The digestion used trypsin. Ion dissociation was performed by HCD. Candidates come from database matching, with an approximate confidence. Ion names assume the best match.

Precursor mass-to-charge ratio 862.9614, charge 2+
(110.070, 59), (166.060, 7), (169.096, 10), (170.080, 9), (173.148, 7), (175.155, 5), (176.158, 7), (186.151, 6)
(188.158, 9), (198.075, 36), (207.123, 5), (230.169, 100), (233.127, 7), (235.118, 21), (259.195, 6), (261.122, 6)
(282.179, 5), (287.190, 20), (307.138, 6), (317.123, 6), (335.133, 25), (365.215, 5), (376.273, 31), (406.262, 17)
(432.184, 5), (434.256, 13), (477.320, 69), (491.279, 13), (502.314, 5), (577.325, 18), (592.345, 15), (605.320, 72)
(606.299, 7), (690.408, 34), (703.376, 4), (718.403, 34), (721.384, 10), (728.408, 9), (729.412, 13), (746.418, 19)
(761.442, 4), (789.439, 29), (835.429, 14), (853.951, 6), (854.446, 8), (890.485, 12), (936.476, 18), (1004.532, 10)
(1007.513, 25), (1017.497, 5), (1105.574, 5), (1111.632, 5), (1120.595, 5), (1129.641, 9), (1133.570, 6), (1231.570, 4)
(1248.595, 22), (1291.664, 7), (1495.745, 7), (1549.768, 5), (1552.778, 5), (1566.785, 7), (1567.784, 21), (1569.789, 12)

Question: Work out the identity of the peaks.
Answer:
376.273  y1
477.320  y2
592.345  y3
721.384  y4
835.429  y5
936.476  y6
1007.513  y7
1120.595  y8
1291.664  y10
287.190  b1
434.256  b2
491.279  b3
605.320  b4
718.403  b5
789.439  b6
890.485  b7
1004.532  b8
1133.570  b9
1248.595  b10
703.376  y4-H2O
1231.570  b10-NH3
259.195  a1
406.262  a2
577.325  a4
690.408  a5
761.442  a6
1105.574  a9
853.951  p-H2O(2+)
854.446  p-NH3(2+)
230.169  intact tag

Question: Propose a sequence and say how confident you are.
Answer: [TMT6plex]-GFGNIATNEDTK[TMT6plex] (99%)

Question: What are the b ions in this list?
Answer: b1, b2, b3, b4, b5, b6, b7, b8, b9 and b10.

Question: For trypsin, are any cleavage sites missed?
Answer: The peptide contains none.

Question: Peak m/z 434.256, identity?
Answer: Assignment for m/z 434.256: b2, i.e. the first 2 residues (GF), charge 1+.